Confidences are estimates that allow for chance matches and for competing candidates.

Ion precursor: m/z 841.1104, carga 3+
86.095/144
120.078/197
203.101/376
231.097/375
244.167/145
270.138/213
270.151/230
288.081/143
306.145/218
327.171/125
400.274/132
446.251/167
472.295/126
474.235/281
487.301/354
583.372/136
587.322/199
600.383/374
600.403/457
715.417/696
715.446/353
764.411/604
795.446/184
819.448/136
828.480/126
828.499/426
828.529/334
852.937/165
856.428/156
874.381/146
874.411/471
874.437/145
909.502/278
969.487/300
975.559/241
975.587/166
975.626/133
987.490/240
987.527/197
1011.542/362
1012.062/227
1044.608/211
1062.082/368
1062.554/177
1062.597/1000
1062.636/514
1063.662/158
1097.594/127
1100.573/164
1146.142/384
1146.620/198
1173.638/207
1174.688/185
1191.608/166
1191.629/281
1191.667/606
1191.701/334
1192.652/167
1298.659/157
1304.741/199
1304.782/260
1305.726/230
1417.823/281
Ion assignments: 244.17 y2 +PK, 400.27 y3 +R, 487.30 y4 +S, 600.38 y5 +I, 715.42 y6 +D, 828.50 y7 +L, 975.56 y8 +F, 1062.60 y9 +S, 1191.63 y10 +E, 1304.74 y11 +I, 1417.82 y12 +L, 795.45 y14(2+) +GD, 852.94 y15(2+) +D, 909.50 y16(2+) +I, 1011.54 y18(2+) +GF, 1062.08 y19(2+) +T, 1097.59 y20(2+) +A, 764.41 y21(3+) +P, 231.10 b2 +TE, 1044.61 y9-18, 1173.64 y10-18, 587.32 y10-18(2+), 203.10 a2, 306.15 internal-TGF, 327.17 internal-PATG, 474.24 internal-PATGF, 86.10 immonium L/I
Assignment: TEPATGFIDGDLIESFLDISRPK (prob. 99%)
Elemental formula: C113H177N27O38 | Precursor mass error: +13.7 ppm | Matched intensity: 50% | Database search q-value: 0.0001 | From protein: DNA damage-binding protein 1 (DDB1, Q16531) | Position in protein: 1082-1104 | Precursor neutral mass: 2520.309 Da | Order not shown by the fragments: T1-E2, G6-F7, G10-D11, P22-K23

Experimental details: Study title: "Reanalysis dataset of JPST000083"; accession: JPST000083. The specimen is from Homo sapiens. Deep proteome profiling of a human induced pluripotent stem cell line by single-shot LC-MS/MS on a two-meter monolithic silica C18 capillary column without prefractionation. there are no experimental groups. Experimental condition: strain: 414C2 induced pluripotent stem cell line; material: cells. Peptides were generated by digestion with trypsin. Data were collected on TripleTOF 5600.